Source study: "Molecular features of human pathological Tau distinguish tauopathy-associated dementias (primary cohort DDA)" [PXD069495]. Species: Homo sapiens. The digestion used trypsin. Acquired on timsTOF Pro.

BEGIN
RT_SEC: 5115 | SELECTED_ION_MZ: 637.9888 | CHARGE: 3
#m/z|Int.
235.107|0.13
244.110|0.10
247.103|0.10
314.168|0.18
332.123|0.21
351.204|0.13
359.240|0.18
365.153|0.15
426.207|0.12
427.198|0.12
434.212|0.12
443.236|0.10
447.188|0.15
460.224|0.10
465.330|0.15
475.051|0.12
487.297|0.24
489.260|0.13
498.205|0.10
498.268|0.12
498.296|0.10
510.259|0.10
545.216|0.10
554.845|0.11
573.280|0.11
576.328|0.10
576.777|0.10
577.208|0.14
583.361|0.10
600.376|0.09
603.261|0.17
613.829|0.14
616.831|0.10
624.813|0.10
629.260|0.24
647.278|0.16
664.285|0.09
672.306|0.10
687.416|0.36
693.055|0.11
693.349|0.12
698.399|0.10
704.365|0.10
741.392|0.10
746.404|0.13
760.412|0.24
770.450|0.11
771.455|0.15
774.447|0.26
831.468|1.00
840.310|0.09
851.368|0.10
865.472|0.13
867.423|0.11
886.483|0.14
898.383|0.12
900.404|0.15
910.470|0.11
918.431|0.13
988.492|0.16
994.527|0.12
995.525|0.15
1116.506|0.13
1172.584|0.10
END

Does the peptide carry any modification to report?
No.

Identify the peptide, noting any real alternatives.
EALMSDLSAYGSSIQALR 0.99

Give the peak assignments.
831.468 y8, 687.416 y6, 774.447 y7, 487.297 y4, 629.260 b6-18, 314.168 b3, 359.240 y3, 647.278 b6, 900.404 b9-18, 995.525 y9+i, 447.188 internal LMSD, 918.431 b9, 489.260 y9-17^2, 994.527 y9, 427.198 b4-18, 583.361 y5-17, 600.376 y5

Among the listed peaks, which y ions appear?
y3, y4, y5, y6, y7, y8 and y9.